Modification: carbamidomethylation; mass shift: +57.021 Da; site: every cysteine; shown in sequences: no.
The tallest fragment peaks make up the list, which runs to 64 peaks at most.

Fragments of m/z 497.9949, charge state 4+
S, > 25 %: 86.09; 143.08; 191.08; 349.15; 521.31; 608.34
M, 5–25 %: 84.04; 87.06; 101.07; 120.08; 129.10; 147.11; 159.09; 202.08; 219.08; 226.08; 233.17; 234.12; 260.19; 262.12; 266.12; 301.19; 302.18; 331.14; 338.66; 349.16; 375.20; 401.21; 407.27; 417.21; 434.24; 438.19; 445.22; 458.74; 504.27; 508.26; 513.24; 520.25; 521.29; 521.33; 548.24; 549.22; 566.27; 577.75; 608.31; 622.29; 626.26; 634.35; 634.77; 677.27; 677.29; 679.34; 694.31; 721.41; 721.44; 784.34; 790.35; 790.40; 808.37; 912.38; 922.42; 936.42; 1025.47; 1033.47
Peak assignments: y3 +FIK 407.27, y4 +N 521.31, y5 +S 608.34, y6 +L 721.41, b2 +SM 219.08, b7 912.38, b8 +L 1025.47, b8^2 513.24, b9^2 +E 577.75, b10^2 +N 634.77, y4-17 504.27, b10-17^2 626.26, a2 191.08, NFI internal 375.20, NWH internal 438.19, imm N 87.06
Suggested sequence: SMQNWHQLENLSNFIK, secure
Mods: none
Molecular formula: C88H133N25O26S
Theoretical neutral mass: 1987.9574 Da
Precursor mass error: -3.5 ppm
Bond coverage: 8 of 15
Protein: Calponin-2 (CNN2, Q99439)
Taxon: Homo sapiens

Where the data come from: The biological material was derived from Homo sapiens. Sample conditions: material: induced pluripotent stem cells; strain: 32R1-P32. The digesting enzyme was trypsin. Acquired on TripleTOF 5600.